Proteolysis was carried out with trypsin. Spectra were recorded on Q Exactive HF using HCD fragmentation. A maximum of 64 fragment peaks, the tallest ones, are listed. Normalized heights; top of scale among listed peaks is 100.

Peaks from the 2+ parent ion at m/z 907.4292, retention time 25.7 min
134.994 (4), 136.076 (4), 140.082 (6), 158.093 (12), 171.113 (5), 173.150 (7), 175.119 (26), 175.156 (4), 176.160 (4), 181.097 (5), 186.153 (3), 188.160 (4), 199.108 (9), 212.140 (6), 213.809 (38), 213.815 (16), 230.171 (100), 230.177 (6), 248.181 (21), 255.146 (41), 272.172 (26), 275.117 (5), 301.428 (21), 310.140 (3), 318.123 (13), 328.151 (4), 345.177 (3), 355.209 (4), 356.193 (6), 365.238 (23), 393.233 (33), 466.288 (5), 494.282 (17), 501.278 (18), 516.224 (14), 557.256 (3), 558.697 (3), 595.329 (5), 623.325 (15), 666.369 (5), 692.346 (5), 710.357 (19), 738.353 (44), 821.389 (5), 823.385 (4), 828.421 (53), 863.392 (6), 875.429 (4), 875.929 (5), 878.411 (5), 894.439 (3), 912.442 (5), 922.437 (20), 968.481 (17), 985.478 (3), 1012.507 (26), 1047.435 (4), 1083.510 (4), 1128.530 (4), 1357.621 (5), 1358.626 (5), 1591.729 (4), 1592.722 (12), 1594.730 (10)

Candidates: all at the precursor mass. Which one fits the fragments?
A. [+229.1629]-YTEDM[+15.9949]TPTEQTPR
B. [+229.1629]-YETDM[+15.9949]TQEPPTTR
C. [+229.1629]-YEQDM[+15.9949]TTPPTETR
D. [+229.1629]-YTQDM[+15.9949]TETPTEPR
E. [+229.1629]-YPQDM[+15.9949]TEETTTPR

A, which is [+229.1629]-YTEDM[+15.9949]TPTEQTPR. Tally of matched b and y ions: 8 for A, 5 for B, 2 for C, 4 for D and 3 for E.

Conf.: 99%
Peak assignments:
immonium Y 136.076
y1-17 158.093
internal TP-28 171.113
y1 175.119
internal TP-18 181.097
internal TP 199.108
intact tag 230.171
y2-17 255.146
y2 272.172
internal PTE-18 310.140
internal PTE 328.151
y3-18 355.209
y3-17 356.193
a1 365.238
b1 393.233
a2 466.288
b2 494.282
y4 501.278
internal PTEQT 557.256
a3 595.329
b3 623.325
a4 710.357
b4 738.353
b5-64 821.389
y7 828.421
prec-64(2+) 875.429
prec-64(2+)+i 875.929
y8-17 912.442
b6-64 922.437
y9-64 1012.507
y12-64 1357.621
y12-64+i 1358.626